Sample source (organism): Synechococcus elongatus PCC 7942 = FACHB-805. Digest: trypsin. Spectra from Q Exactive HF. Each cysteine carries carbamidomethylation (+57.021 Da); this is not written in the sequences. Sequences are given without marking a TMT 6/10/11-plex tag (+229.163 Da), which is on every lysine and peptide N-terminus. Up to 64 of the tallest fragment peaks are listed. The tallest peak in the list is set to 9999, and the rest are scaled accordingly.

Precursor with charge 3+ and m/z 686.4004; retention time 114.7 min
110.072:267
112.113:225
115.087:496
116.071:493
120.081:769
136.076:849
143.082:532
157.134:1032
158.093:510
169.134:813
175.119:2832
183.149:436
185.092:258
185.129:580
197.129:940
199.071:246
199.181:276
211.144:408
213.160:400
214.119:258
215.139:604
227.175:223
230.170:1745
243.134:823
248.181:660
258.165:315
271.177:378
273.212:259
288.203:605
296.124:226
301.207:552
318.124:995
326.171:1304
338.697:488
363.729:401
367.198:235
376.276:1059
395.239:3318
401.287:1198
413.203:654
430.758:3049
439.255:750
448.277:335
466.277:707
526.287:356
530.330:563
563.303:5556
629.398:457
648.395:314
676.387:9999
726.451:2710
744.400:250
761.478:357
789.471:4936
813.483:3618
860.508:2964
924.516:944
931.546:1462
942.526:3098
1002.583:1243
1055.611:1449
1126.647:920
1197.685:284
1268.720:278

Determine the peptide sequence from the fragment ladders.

For precursor m/z 686.4004 and charge 3+: neutral mass 2056.179 Da.

We read the y series from the C-terminus, starting from water plus a proton (19.018):
y1 175.119: +156.101 = R
y2 288.203: +113.084 = L/I
y3 401.287: +113.084 = L/I
y4 530.330: +129.043 = E
y5 629.398: +99.068 = V
y6 726.451: +97.053 = P
y7 813.483: +87.032 = S
y8 942.526: +129.043 = E
y9 1055.611: +113.085 = L/I
y10 1126.647: +71.036 = A
y11 1197.685: +71.038 = A
y12 1268.720: +71.035 = A
Difference between MH+ and the last y ion: 788.47 = residues not identified by this step

b ions read from the N-terminal end; the starting point is a proton (1.007):
b1 301.207: +300.200 = A with the terminal +229.16
b2 448.277: +147.070 = F
b3 563.303: +115.026 = D
b4 676.387: +113.084 = L/I
b5 789.471: +113.084 = L/I
b6 860.508: +71.037 = A
b7 931.546: +71.038 = A
b8 1002.583: +71.037 = A

Peptide matched to the spectrum: AFDLLAAAIESPVELIR, computed mass 2056.177 Da. The mass differences alone cannot distinguish L from I.

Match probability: 0.99
Peak annotations: 676.387 -> b4, 563.303 -> b3, 789.471 -> b5, 813.483 -> y7, 942.526 -> y8, 860.508 -> b6, 175.119 -> y1, 726.451 -> y6, 230.170 -> cleaved tag, 931.546 -> b7, 1055.611 -> y9, 326.171 -> int PVE, 1002.583 -> b8, 401.287 -> y3, 157.134 -> int LA-CO, 924.516 -> y8-H2O, 197.129 -> int PV, 1126.647 -> y10, 243.134 -> int IE, 169.134 -> int PV-CO, 120.081 -> immonium F, 439.255 -> int PVEL, 413.203 -> int ESPV, 288.203 -> y2, 215.139 -> int IE-CO, 185.129 -> int LA, 530.330 -> y4, 301.207 -> b1, 143.082 -> int AA, 158.093 -> y1-NH3, 115.087 -> int AA-CO, 629.398 -> y5, 363.729 -> y6^2, 271.177 -> y2-NH3, 761.478 -> a5, 448.277 -> b2, 648.395 -> a4, 1197.685 -> y11, 1268.720 -> y12, 199.181 -> int LL-CO, 273.212 -> a1, 214.119 -> int AAA, 185.092 -> int SP, 227.175 -> int LL